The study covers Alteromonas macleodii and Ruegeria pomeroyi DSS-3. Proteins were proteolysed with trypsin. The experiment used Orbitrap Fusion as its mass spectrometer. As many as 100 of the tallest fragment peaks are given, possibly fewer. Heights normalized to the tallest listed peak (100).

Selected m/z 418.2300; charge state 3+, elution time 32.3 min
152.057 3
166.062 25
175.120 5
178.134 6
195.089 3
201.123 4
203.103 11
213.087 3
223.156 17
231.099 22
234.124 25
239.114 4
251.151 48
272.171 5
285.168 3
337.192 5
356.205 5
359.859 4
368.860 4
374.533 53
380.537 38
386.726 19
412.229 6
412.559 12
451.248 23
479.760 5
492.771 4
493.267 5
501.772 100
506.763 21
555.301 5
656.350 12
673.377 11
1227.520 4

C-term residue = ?
The residue is arginine (R).

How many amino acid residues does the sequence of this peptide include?
A total of 11 residues.

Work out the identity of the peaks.
* 175.12 = y1
* 201.12 = int. VT
* 203.10 = int. TE-CO
* 213.09 = int. TE-H2O
* 223.16 = a2
* 231.10 = int. TE
* 239.11 = int. HT
* 251.15 = b2
* 272.17 = y2
* 337.19 = y6^2+
* 380.54 = y10^3+
* 386.73 = y7^2+
* 412.23 = prec-H2O^3+
* 412.56 = prec-NH3^3+
* 451.25 = y8^2+
* 492.77 = y9-H2O^2+
* 501.77 = y9^2+
* 555.30 = y5-NH3
* 656.35 = y6-NH3
* 673.38 = y6

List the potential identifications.
LHTEVTGSRPR
Confidence: 99%